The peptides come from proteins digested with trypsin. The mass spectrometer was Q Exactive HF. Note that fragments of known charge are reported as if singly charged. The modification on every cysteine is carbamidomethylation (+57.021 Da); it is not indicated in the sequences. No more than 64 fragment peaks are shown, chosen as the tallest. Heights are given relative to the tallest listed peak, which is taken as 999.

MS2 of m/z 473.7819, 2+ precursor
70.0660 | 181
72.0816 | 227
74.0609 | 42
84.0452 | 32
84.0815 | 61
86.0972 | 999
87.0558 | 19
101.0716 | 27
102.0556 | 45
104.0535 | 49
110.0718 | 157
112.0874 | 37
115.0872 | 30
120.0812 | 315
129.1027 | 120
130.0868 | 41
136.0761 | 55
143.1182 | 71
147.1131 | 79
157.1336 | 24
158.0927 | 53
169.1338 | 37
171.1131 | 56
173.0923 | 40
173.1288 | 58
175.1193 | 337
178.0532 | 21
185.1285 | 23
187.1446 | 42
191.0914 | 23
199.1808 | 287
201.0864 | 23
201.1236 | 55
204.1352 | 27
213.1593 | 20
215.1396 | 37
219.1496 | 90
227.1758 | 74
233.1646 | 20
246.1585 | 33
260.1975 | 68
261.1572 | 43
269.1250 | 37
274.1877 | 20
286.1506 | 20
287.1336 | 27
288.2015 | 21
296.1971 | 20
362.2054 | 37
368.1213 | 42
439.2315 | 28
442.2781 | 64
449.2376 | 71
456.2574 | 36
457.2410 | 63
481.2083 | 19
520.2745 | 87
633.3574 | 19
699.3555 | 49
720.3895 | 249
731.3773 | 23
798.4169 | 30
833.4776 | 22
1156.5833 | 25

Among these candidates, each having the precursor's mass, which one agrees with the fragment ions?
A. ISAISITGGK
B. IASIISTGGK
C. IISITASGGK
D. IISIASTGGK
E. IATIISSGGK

Answer: D

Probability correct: 0.99
Matched peaks: imm. L/I (86.0972); a2 (199.1808); y8 (720.3895); y1-H2O (129.1027); y6 (520.2745); y1 (147.1131); b2 (227.1758); y5 (449.2376); imm. K-NH3 (84.0815); internal-IS-CO (173.1288); internal-IS (201.1236); y3 (261.1572); imm. T (74.0609); y1-NH3 (130.0868); y4 (362.2054); y2 (204.1352); internal-IA-CO (157.1336); internal-IA (185.1285); y9 (833.4776); b3-H2O (296.1971); y7 (633.3574)